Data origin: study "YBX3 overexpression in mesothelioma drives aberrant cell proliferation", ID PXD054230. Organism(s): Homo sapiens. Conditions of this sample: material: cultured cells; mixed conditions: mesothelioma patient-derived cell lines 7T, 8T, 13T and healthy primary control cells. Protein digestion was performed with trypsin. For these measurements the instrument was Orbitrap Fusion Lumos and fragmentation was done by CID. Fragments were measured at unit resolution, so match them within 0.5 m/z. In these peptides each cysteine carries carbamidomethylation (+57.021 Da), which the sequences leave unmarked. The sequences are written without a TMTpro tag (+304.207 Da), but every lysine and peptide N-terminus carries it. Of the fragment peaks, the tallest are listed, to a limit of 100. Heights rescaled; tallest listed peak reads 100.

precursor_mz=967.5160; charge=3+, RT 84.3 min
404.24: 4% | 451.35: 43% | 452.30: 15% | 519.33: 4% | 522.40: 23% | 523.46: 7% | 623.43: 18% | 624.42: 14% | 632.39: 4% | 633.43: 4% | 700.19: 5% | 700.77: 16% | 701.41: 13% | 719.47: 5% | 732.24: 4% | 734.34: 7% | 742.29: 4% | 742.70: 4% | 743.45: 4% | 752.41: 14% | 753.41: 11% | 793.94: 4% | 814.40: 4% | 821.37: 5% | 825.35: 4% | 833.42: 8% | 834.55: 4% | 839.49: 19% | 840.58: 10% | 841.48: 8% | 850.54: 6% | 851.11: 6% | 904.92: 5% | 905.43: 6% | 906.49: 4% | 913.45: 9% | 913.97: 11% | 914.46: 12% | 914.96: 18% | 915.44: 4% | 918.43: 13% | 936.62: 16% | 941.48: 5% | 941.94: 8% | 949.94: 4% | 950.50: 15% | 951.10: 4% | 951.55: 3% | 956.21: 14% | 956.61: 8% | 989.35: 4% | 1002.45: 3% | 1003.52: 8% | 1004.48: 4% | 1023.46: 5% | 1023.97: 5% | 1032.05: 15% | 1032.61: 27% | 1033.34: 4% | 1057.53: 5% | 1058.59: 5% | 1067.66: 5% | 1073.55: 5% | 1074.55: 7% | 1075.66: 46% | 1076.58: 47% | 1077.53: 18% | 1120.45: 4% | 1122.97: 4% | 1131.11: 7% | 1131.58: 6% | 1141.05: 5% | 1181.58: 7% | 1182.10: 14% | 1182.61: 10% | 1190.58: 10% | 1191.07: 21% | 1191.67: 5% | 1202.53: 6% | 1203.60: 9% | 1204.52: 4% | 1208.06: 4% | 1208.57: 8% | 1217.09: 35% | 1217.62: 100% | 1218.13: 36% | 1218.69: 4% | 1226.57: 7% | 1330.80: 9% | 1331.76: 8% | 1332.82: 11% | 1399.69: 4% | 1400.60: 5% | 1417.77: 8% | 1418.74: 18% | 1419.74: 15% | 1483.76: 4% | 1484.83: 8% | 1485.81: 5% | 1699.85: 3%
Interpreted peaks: 451.35 (y1 +K) | 522.40 (y2 +A) | 623.43 (y3 +T) | 752.41 (y4 +E) | 839.49 (y5 +S) | 1073.55 (y7 +AY) | 1483.76 (y11) | 913.97 (y15++) | 404.24 (b1 +V) | 519.33 (b2 +D) | 632.39 (b3 +I) | 719.47 (b4 +S) | 1075.66 (b7 +LEN) | 1330.80 (b10 +PGT) | 1417.77 (b11 +S) | 914.96 (b15++) | 950.50 (b16++ +A) | 1190.58 (b20++) | 1182.61 (y20-H2O++) | 701.41 (b4-H2O) | 1217.09 (b21-H2O++) | 452.30 (y1 isotope) | 523.46 (y2 isotope) | 840.58 (y5 isotope) | 1331.76 (b10 isotope)
Candidates, best first: {"VDISLENPGTSPALEAYSETAK": "99%"}
PTMs: only the fixed ones; Mass error: -1.7 ppm; Matched intensity: 33%; Species: Homo sapiens; Measured neutral mass: 2899.526 Da; Order taken from the database: L5-N7, P8-T10, P12-E15